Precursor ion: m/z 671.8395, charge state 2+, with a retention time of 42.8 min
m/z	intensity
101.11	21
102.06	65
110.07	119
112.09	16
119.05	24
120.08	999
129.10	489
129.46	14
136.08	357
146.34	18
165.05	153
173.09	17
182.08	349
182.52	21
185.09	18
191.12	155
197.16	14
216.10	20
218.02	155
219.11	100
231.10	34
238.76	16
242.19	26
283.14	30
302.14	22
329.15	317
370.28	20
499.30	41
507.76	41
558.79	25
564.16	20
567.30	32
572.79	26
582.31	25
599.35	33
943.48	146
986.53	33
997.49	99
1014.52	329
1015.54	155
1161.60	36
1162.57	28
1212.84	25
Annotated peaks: y1 +Y = 182.08, y2 +F = 329.15, b2 +KL = 242.19, b3 +K = 370.28, b5 +ND = 599.35, b8 +NTE = 943.48, b9 +A = 1014.52, b9²⁺ = 507.76, b10 +F = 1161.60, b9-NH3 = 997.49, b10-NH3²⁺ = 572.79, a1 = 101.11, a9 = 986.53, internal AF-CO = 191.12, internal AF = 219.11, internal TE = 231.10, internal TEA = 302.14, imm(E) = 102.06, imm(F) = 120.08, imm(Y) = 136.08
Suggested sequence: KLKNDNTEAFY, 0.99
Mods: none; Elemental formula: C60H91N15O20; Precursor error: +5.9 ppm; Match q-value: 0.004; Source protein: DnaJ homolog subfamily C member 3 (DNAJC3, Q13217); Protein positions: 216-226; Observed mass: 1341.664 Da

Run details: The origin of the sample is Homo sapiens. Sample details: extract: MHC class I immunoprecipitated peptides. The peptides were not produced by a protease digestion step. Instrument used: orbitrap.